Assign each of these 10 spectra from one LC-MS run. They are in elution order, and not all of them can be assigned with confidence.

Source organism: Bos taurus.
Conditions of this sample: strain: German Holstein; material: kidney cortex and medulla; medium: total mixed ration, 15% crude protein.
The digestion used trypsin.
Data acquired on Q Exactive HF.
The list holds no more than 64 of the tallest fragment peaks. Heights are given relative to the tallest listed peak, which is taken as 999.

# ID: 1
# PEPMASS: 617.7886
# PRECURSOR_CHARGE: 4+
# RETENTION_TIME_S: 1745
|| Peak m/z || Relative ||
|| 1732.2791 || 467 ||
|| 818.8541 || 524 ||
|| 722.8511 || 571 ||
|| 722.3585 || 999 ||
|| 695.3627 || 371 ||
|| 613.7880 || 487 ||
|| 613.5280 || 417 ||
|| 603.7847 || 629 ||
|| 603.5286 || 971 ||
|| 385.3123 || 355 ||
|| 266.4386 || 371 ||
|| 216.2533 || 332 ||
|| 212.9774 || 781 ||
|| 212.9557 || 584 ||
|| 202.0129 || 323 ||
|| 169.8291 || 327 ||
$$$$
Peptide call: unknown

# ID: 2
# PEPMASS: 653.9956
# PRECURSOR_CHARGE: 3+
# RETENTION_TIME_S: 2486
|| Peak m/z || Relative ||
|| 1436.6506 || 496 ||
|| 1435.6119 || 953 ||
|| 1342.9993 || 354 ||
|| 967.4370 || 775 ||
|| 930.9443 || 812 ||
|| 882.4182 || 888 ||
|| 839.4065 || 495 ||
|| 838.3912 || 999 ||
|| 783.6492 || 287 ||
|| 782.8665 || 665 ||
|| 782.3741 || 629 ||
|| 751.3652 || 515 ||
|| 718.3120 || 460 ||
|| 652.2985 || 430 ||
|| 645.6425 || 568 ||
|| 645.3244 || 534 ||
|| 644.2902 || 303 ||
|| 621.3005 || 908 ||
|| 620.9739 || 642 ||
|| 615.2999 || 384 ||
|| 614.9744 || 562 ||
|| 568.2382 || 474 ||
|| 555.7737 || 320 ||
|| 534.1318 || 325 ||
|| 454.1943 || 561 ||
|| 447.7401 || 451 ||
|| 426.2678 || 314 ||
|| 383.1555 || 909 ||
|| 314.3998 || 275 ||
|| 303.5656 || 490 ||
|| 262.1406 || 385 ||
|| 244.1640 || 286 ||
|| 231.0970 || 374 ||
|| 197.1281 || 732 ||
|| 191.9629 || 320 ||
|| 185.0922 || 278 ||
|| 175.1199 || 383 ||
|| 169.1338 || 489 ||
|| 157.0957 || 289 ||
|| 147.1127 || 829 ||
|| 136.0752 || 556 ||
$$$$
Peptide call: VPSIKPNAGEESVM(diox)NLDK - 85%
Modified residues: dioxidation on M14
Bonds covered: 10 of 17
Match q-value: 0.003
Organism: Bos taurus
Assignments: 147.1127 [y1+]; 157.0957 [internal PS-CO]; 169.1338 [a2+]; 185.0922 [internal PS]; 197.1281 [b2+]; 262.1406 [y2+]; 426.2678 [internal PSIK]; 620.9739 [y17+++]; 652.2985 [y5+]; 718.3120 [y13++]; 751.3652 [y6+]; 782.3741 [y14++]; 838.3912 [y7+]; 882.4182 [y16++]; 930.9443 [y17++]; 967.4370 [y8+]; 1435.6119 [y13+]

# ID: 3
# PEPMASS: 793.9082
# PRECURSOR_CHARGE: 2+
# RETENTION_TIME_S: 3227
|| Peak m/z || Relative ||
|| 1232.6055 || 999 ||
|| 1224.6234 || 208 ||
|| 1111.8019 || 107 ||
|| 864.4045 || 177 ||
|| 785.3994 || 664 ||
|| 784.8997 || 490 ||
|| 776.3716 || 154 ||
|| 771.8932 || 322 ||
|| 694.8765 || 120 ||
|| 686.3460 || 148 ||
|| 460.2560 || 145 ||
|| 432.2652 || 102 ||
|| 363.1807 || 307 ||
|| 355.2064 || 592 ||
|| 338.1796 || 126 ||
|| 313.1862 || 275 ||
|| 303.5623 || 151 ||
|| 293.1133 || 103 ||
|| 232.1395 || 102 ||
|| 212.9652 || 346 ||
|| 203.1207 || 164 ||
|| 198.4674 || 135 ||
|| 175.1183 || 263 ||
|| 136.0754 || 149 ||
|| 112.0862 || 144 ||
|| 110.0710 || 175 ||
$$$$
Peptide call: PTRPATVLGAMEMGR - 90%
Modified residues: none
Bonds covered: 5 of 14
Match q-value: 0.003
Assignments: 112.0862 [imm. R-NH3]; 175.1183 [y1+]; 232.1395 [y2+]; 338.1796 [b3-NH3+]; 355.2064 [b3+]; 363.1807 [y3+]; 686.3460 [y13-NH3++]; 784.8997 [precursor-H2O++]; 785.3994 [precursor-NH3++]; 864.4045 [y8+]; 1224.6234 [b12+]; 1232.6055 [y12+]

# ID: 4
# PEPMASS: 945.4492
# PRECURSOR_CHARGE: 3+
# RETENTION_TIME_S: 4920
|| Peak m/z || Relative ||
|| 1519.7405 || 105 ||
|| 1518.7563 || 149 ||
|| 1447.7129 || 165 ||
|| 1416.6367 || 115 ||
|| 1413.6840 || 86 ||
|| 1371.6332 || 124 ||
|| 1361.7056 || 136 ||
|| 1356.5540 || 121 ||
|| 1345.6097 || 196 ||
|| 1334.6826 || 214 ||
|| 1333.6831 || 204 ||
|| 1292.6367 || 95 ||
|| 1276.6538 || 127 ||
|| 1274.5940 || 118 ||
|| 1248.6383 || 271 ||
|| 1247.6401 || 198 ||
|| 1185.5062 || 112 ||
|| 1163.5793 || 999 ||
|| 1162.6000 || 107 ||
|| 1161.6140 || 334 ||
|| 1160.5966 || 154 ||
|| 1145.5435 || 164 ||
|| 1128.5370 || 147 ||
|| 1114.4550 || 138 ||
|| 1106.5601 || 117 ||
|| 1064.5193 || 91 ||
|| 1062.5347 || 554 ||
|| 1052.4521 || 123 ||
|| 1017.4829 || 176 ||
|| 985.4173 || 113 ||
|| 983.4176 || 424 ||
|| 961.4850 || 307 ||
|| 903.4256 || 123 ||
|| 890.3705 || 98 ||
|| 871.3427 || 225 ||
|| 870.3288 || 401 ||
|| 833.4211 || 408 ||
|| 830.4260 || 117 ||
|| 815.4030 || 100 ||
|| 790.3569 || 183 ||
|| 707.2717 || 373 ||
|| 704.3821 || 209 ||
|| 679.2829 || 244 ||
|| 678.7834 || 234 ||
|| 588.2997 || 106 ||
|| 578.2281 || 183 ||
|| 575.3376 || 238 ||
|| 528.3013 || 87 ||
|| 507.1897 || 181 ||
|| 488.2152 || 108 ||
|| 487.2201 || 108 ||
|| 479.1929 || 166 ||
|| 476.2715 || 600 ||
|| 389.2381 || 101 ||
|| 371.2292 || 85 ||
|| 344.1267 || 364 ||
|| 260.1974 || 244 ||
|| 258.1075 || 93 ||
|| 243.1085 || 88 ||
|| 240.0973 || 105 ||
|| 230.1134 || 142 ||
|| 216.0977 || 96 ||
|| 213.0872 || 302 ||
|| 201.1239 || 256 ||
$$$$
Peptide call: SIPDMYAEYLMANGLTTQEEVSEIK selected as M+2 - 90%; else SIPDMYAEYLMAN(deam)GLTTQEEVSEIK selected as M+1 - 5%
Modified residues: none
Bonds covered: 14 of 24
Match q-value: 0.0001
Organism: Bos taurus
Assignments for the leading candidate: 201.1239 [b2+]; 243.1085 [internal ANG]; 260.1974 [y2+]; 344.1267 [internal PDM]; 371.2292 [y3-H2O+]; 389.2381 [y3+]; 476.2715 [y4+]; 507.1897 [internal PDMY]; 575.3376 [y5+]; 578.2281 [internal PDMYA]; 704.3821 [y6+]; 707.2717 [internal PDMYAE]; 815.4030 [y7-H2O+]; 833.4211 [y7+]; 961.4850 [y8+]; 1052.4521 [b9-H2O+]; 1062.5347 [y9+]; 1163.5793 [y10+]; 1276.6538 [y11+]; 1333.6831 [y12+]; 1334.6826 [y12+ M+1]; 1447.7129 [y13+]; 1518.7563 [y14+]

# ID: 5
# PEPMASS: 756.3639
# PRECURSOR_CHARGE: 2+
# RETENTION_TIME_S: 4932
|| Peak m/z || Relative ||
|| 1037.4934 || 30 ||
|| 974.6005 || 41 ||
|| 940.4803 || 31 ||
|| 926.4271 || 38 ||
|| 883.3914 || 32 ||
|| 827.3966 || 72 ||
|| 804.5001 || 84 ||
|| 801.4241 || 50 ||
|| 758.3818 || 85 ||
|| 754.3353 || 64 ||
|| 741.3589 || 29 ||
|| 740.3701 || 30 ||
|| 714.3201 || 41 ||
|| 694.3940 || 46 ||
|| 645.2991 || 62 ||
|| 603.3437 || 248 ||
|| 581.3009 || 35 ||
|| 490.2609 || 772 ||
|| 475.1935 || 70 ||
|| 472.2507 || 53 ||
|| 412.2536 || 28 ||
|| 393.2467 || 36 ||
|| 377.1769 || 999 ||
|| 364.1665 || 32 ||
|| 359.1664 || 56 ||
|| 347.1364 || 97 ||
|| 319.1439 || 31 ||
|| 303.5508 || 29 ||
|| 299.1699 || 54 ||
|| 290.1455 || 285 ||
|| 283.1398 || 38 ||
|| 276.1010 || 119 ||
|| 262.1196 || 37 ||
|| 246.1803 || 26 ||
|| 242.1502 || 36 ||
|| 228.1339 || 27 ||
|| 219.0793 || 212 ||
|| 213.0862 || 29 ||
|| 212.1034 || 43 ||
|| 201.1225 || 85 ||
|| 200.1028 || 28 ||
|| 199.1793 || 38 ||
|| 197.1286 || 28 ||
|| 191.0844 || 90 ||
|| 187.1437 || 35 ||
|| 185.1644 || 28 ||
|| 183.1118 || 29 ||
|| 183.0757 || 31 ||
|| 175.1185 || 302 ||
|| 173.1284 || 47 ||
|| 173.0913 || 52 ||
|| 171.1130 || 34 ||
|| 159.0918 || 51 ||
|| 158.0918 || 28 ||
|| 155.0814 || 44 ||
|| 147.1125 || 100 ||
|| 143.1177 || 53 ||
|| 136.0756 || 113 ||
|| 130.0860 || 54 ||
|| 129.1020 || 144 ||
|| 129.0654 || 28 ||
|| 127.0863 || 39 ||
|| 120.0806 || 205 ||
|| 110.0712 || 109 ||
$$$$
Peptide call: M(ox)AGAQGLLC(triox)LLSDR - 90%
Modified residues: oxidation on M1 and trioxidation on C9
Bonds covered: 11 of 13
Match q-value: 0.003
Organism: Bos taurus
Assignments: 129.0654 [internal AG]; 143.1177 [internal GL-CO]; 155.0814 [b2-CH4SO+]; 158.0918 [y1-NH3+]; 171.1130 [internal GL]; 173.1284 [internal LS-CO]; 175.1185 [y1+]; 183.1118 [internal LS-H2O]; 191.0844 [a2+]; 200.1028 [internal AQ]; 201.1225 [internal LS]; 212.1034 [b3-CH4SO+]; 219.0793 [b2+]; 276.1010 [b3+]; 283.1398 [b4-CH4SO+]; 290.1455 [y2+]; 299.1699 [internal QGL]; 319.1439 [a4+]; 347.1364 [b4+]; 359.1664 [y3-H2O+]; 377.1769 [y3+]; 412.2536 [internal QGLL]; 472.2507 [y4-H2O+]; 475.1935 [b5+]; 490.2609 [y4+]; 581.3009 [b7-CH4SO+]; 603.3437 [y5+]; 645.2991 [b7+]; 740.3701 [b8-H2O+]; 741.3589 [b8-NH3+]; 754.3353 [y6+]; 758.3818 [b8+]

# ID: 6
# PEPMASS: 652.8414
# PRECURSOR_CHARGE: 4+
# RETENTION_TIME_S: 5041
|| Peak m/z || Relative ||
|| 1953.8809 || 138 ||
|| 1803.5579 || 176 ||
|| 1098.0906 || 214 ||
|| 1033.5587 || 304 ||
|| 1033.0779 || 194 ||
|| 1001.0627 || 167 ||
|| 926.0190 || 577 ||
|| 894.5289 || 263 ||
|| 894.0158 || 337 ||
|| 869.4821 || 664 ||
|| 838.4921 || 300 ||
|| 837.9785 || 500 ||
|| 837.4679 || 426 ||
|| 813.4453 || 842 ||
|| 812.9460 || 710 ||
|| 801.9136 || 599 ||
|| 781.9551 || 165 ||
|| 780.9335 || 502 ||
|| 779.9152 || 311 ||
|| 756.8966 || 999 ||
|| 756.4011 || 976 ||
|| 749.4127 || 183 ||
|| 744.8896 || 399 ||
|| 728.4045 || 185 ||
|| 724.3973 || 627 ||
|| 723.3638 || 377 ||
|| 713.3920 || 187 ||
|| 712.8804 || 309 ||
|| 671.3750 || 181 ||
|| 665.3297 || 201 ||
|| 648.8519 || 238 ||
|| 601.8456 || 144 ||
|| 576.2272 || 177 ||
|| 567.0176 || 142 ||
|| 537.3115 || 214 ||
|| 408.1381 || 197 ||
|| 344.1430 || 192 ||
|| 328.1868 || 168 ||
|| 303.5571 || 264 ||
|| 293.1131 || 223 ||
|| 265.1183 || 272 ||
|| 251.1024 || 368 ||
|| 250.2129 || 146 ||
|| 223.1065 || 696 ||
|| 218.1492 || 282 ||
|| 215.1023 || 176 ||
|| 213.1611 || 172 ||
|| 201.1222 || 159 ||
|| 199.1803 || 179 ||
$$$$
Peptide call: YSYEDVLLLSQFIRPHGGM(ox)LPR selected as M+1 - 85%
Modified residues: oxidation on M19
Bonds covered: 8 of 21
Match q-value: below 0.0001
Organism: Bos taurus
Assignments: 223.1065 [a2+]; 251.1024 [b2+]; 328.1868 [internal DVL]; 344.1430 [internal EDV]; 408.1381 [internal YED]; 648.8519 [y11++]; 712.8804 [y12++]; 724.3973 [y13-CH4SO++]; 756.4011 [y13++]; 756.8966 [y13++ M+1]; 812.9460 [y14++]; 813.4453 [y14++ M+1]; 869.4821 [y15++]; 926.0190 [y16++]; 1033.0779 [y18++]

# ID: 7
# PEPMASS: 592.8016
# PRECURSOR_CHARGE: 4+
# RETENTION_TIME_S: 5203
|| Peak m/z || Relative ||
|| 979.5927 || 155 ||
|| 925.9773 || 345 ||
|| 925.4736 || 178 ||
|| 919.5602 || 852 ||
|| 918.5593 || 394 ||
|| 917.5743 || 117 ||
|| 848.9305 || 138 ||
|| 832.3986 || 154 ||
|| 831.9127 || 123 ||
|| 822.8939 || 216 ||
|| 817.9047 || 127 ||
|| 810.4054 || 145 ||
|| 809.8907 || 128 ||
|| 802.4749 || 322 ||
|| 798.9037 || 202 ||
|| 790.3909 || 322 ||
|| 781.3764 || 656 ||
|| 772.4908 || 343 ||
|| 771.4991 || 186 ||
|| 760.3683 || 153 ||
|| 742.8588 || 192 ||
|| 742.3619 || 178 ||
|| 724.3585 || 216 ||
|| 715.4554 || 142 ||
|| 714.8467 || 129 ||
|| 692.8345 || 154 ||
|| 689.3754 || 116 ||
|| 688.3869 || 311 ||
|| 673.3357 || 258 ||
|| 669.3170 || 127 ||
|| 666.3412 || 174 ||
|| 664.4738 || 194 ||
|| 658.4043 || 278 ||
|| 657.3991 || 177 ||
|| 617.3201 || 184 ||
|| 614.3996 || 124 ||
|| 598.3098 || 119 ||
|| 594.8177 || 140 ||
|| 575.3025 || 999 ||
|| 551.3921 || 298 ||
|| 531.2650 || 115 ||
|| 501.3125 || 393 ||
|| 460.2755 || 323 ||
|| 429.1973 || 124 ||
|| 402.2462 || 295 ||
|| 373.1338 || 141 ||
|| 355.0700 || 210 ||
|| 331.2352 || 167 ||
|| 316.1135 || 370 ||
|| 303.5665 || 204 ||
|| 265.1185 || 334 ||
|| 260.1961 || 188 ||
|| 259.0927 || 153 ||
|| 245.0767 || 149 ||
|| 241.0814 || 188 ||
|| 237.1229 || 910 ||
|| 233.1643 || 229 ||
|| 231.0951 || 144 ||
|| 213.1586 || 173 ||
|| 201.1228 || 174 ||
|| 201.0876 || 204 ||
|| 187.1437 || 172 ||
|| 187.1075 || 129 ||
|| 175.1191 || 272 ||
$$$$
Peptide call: EEIFGPVLVVLETDTLDEAIK, carrying a calcium ion in place of two protons (+37.947 Da) at an undetermined site - 90%
Organism: Bos taurus
Assignments: 231.0951 [a2+]; 241.0814 [b2-H2O+]; 259.0927 [b2+]; 260.1961 [y2+]; 316.1135 [internal DEA]; 331.2352 [y3+]; 429.1973 [internal LDEA]; 460.2755 [y4+]; 575.3025 [y5+]; 688.3869 [y6+]; 692.8345 [y12++]; 742.3619 [y13++]; 742.8588 [y13++ M+1]; 790.3909 [y14-NH3++]; 798.9037 [y14++]; 925.4736 [y17++]; 925.9773 [y17++ M+1]

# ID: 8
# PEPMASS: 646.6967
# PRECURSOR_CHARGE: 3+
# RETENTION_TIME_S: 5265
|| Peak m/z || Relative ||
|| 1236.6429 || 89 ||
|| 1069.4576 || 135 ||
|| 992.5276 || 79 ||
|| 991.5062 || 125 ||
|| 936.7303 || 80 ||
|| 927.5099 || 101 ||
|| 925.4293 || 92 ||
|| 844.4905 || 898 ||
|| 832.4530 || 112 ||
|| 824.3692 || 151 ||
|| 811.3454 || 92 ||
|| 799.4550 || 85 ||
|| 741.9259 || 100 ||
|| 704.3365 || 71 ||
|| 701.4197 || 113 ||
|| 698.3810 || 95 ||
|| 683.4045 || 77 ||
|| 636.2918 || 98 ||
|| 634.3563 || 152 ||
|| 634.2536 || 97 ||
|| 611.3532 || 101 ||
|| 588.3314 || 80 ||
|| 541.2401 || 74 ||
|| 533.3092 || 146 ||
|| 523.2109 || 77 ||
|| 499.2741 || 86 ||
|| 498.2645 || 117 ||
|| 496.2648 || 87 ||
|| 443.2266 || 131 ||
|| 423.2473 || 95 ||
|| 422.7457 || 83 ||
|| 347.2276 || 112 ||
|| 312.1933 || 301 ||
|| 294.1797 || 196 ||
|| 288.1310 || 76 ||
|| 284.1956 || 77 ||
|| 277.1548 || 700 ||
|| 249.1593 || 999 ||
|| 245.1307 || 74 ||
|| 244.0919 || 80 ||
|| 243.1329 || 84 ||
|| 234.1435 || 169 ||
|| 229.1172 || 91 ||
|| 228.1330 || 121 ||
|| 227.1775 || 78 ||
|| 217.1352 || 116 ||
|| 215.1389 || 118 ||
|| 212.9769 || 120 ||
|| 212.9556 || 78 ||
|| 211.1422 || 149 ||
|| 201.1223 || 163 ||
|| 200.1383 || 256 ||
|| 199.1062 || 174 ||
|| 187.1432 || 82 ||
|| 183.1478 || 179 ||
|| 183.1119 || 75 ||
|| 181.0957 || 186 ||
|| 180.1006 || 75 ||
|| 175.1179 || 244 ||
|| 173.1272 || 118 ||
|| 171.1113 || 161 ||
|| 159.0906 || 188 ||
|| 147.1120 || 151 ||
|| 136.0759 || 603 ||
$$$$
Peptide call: YIIPTIMLM(ox)PLTWLSK selected as M+2 - 99%
Modified residues: oxidation on M9
Bonds covered: 11 of 15
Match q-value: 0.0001
Assignments: 136.0759 [imm. Y]; 147.1120 [y1+]; 159.0906 [imm. W]; 171.1113 [internal PT-CO]; 173.1272 [internal LS-CO]; 181.0957 [internal PT-H2O]; 183.1119 [internal LS-H2O]; 183.1478 [internal IP-CO]; 187.1432 [internal TI-CO]; 199.1062 [internal PT]; 201.1223 [internal LS]; 211.1422 [internal IP]; 215.1389 [internal TI]; 217.1352 [internal IM-CO]; 234.1435 [y2+]; 245.1307 [internal IM]; 249.1593 [a2+]; 277.1548 [b2+]; 288.1310 [internal TW]; 347.2276 [y3+]; 422.7457 [y7++]; 423.2473 [y7++ M+1]; 443.2266 [internal PTIM]; 496.2648 [y8++]; 498.2645 [internal PLTW]; 533.3092 [y4+]; 588.3314 [b5+]; 611.3532 [internal PLTWL]; 634.3563 [y5+]; 683.4045 [b6-H2O+]; 698.3810 [internal PLTWLS]; 701.4197 [b6+]; 832.4530 [b7+]; 844.4905 [y7+]; 991.5062 [y8+]

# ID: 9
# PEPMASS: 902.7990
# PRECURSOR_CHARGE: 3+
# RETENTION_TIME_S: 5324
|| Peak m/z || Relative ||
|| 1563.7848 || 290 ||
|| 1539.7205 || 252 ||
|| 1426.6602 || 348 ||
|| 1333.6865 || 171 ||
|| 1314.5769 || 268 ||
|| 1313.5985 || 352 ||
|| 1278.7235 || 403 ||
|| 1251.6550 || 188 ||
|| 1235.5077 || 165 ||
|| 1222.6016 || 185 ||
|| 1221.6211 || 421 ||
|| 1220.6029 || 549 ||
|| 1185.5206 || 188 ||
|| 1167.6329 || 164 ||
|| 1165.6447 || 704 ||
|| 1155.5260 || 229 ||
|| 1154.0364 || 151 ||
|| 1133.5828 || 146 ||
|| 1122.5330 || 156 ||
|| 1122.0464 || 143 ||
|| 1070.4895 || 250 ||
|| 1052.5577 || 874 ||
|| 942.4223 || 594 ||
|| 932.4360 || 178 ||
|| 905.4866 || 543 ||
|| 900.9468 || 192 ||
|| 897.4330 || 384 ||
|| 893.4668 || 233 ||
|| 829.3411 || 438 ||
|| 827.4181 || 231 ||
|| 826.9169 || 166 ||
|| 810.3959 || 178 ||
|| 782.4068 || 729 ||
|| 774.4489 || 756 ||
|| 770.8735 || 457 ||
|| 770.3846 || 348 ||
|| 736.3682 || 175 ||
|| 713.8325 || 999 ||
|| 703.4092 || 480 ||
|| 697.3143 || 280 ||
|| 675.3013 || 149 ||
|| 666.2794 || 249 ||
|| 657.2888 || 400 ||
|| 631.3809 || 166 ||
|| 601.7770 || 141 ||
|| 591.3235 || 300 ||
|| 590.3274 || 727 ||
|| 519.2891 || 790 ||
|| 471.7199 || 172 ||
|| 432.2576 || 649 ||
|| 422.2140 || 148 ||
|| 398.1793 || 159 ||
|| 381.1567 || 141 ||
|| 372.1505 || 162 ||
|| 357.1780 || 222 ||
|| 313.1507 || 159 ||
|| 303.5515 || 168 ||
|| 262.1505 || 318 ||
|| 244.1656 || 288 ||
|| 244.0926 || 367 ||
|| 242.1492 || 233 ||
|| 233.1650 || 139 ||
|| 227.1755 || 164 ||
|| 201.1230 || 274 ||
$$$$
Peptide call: HGGAVDEYLQDQLIIFMALASGISR selected as M+2 - 99%
Modified residues: none
Bonds covered: 17 of 24
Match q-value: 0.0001
Organism: Bos taurus
Assignments: 201.1230 [internal IS]; 227.1755 [internal LI]; 242.1492 [internal LQ]; 244.0926 [internal QD]; 262.1505 [y2+]; 357.1780 [internal LQD]; 372.1505 [internal QDQ]; 422.2140 [b5+]; 432.2576 [y4+]; 471.7199 [b9++]; 519.2891 [y5+]; 590.3274 [y6+]; 657.2888 [b12++]; 666.2794 [b7+]; 703.4092 [y7+]; 713.8325 [b13++]; 770.3846 [b14++]; 774.4489 [y8+]; 826.9169 [b15++]; 827.4181 [b15++ M+1]; 829.3411 [b8+]; 905.4866 [y9+]; 942.4223 [b9+]; 1052.5577 [y10+]; 1070.4895 [b10+]; 1133.5828 [y20-NH3++]; 1165.6447 [y11+]; 1185.5206 [b11+]; 1278.7235 [y12+]; 1426.6602 [b13+]; 1539.7205 [b14+]

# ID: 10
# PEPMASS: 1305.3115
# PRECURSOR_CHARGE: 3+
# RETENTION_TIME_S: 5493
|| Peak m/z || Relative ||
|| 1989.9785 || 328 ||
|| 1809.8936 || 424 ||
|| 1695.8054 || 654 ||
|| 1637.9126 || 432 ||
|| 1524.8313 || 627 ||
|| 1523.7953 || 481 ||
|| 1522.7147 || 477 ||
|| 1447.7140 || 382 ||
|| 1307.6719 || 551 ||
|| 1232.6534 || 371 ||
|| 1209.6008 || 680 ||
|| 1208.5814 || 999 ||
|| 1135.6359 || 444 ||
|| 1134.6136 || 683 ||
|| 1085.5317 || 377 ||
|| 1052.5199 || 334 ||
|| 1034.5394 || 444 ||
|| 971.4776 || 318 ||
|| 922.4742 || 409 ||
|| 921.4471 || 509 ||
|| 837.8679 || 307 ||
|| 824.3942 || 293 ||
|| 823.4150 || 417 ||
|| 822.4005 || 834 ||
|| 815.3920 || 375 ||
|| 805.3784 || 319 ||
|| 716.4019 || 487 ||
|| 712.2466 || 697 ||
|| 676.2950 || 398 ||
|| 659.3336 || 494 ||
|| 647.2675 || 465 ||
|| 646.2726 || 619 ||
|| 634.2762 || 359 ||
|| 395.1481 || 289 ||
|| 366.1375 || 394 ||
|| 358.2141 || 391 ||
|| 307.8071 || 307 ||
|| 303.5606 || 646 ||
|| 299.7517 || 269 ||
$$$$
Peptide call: YLLLHDISESEFLTEAEILC(pam)DVVC(pam)LVYDVSNPK selected as M+2 - 90%
Modified residues: propionamide on C20 and propionamide on C24
Bonds covered: 10 of 32
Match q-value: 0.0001
Organism: Bos taurus
Assignments: 358.2141 [y3+]; 659.3336 [y6+]; 805.3784 [y7-NH3+]; 822.4005 [y7+]; 922.4742 [b16-H2O++]; 1034.5394 [y9+]; 1052.5199 [b18++]; 1208.5814 [y10+]; 1307.6719 [y11+]; 1447.7140 [b12+]; 1522.7147 [y26++]; 1695.8054 [y14+]; 1809.8936 [y31-NH3++]